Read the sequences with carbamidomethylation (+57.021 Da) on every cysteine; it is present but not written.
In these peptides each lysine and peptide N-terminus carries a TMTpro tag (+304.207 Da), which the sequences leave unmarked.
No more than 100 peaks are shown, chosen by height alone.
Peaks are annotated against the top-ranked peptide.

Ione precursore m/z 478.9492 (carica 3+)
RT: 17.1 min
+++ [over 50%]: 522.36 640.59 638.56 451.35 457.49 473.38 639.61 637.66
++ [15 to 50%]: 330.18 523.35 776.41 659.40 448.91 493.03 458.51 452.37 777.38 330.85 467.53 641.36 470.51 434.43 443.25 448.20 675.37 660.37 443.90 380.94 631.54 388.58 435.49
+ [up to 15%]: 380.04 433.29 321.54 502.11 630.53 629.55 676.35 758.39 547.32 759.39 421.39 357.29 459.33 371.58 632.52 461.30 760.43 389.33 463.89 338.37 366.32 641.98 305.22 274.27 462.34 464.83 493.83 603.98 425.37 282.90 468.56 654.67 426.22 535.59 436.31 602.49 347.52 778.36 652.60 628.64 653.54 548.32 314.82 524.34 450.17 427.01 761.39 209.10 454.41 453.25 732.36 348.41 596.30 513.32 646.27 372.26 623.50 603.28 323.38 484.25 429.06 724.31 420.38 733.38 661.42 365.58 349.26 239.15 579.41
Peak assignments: y3(2+) (330.18) | y4(2+) (380.94) | b1 (433.29) | y1 (451.35) | y1 iso1 (452.37) | b5(2+) (457.49) | b6(2+) or y6-18(2+) (493.03) | y2 (522.36) | y2 iso1 (523.35) | b2 (547.32) | b2 iso1 (548.32) | y3 (659.40) | y3 iso1 (660.37) | b3 (675.37) | b3 iso1 (676.35) | b4-18 (758.39) | b4 (776.41)
Match: QNQTHAK [99%]
Molecular formula: C49[13C]14H105N15[15N]4O18 | Mass error: +1.5 ppm | Bonds covered: 6 of 6 | Neutral mass: 1433.826 Da | Specificity: one end was not made by the enzyme

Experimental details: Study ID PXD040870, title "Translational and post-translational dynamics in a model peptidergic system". Sample from Rattus norvegicus. Conditions of this sample: strain: Sprague Dawley; material: supraoptic nucleus (neuronal cell bodies); group: treatments mixed within TMT plex: control and 48 h water deprivation; fraction: 12. The proteins underwent trypsin digestion. The fragmentation method was CID, and the measurements were made on Orbitrap Fusion Lumos. The fragment scans are low resolution (about ±0.5 m/z).